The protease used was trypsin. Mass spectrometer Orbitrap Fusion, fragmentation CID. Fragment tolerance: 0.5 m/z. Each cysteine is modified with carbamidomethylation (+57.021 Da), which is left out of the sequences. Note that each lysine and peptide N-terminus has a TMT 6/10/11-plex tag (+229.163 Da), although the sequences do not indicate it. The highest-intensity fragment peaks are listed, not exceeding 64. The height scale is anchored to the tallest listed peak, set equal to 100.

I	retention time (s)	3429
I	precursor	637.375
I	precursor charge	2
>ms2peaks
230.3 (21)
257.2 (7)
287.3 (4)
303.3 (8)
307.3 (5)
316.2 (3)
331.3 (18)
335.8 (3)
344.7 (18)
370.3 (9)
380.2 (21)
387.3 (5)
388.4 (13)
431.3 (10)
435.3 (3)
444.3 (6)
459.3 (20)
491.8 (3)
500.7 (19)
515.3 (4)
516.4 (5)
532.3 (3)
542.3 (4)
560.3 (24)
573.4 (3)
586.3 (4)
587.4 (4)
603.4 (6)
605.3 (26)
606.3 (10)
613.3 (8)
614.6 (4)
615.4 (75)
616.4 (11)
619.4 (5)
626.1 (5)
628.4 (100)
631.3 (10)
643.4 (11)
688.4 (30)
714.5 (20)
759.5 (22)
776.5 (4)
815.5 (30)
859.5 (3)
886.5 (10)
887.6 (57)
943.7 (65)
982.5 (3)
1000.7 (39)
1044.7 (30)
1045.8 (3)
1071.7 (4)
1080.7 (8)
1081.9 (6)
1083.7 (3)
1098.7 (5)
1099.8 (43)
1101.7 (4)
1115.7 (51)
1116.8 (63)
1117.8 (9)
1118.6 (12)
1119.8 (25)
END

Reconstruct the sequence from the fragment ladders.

The precursor ion at m/z 637.375 carries charge 2+, so its neutral mass is 1272.735 Da.

Starting from water plus a proton (19.018), the y series reads from the C-terminus:
y ion 387.3: +368.3 = an unresolved gap
y ion 515.3: +128.0 = Q
y ion 586.3: +71.0 = A
y ion 643.4: +57.1 = G
y ion 714.5: +71.1 = A
y ion 815.5: +101.0 = T
y ion 886.5: +71.0 = A
y ion 943.7: +57.2 = G
Between the last y ion and the whole peptide (MH+): 330.0 = T with the terminal +229.16

Reading from the N-terminal end, the b series starts at a proton (1.007):
b1 331.3: +330.3 = T with the terminal +229.16
b2 388.4: +57.1 = G
b3 459.3: +70.9 = A
b4 560.3: +101.0 = T
b5 631.3: +71.0 = A
b6 688.4: +57.1 = G
b7 759.5: +71.1 = A
b8 887.6: +128.1 = Q
b9 1000.7: +113.1 = L/I
b10 1099.8: +99.1 = V
MH+ minus water minus the last b ion: 155.9 = R

Sequence matched: TGATAGAQLVR (theoretical mass 1272.735 Da). These steps cannot tell L from I.

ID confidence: almost certain, 99%
Marked peaks:
- y3, 387.3
- y4, 515.3
- y5, 586.3
- y6, 643.4
- y7, 714.5
- y8, 815.5
- y9, 886.5
- y10, 943.7
- b1, 331.3
- b2, 388.4
- b3, 459.3
- b4, 560.3
- b5, 631.3
- b6, 688.4
- b7, 759.5
- b8, 887.6
- b9, 1000.7
- b10, 1099.8
- y2-NH3, 257.2
- b4-H2O, 542.3
- b5-H2O, 613.3
- b9-H2O, 982.5
- a1, 303.3
- a3, 431.3
- a4, 532.3
- a5, 603.4
- a8, 859.5
- a10, 1071.7
- b2-H2O or y3-NH3, 370.3
- parent-H2O^2, 628.4